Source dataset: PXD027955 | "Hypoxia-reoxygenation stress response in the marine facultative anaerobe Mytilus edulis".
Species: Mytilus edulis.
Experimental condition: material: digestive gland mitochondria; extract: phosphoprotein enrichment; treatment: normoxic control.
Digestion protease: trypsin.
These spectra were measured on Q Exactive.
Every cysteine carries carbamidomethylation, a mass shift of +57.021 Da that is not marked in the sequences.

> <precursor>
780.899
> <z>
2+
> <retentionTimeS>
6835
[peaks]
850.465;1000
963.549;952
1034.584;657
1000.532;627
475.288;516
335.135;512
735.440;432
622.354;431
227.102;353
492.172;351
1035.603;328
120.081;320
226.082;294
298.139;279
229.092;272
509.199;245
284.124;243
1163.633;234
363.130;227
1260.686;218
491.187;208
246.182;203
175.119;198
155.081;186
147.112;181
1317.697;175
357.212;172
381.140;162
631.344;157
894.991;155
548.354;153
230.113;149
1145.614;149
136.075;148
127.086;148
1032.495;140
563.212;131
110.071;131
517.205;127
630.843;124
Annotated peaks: y_1 (147.112); y_2 (246.182); y_4 (475.288); y_5 (622.354); y_6 (735.440); y_7 (850.465); y_8 (963.549); y_9 (1034.584); y_10 (1163.633); y_11 (1260.686); y_11 2+ (630.843); y_12 (1317.697); y_3-NH3 (357.212); y_10-H2O (1145.614); b_2-H2O (226.082); b_4-NH3 (381.140); b_5-H2O (509.199); int. GP-CO (127.086); int. GP (155.081); int. PE (227.102); int. TQ (230.113); int. GPE (284.124); int. PEA (298.139); F immonium (120.081); y_11 2+ M+1 (631.344)
Rank 1: ENGPEALDLFTQVK, 0.99
Modified residues: none
Monoisotopic mass: 1559.7831 Da
Explained intensity: 68%
Bond coverage: 11 of 13
Observed mass: 1559.783 Da
Residues the ladder does not order: E1-N2, T11-Q12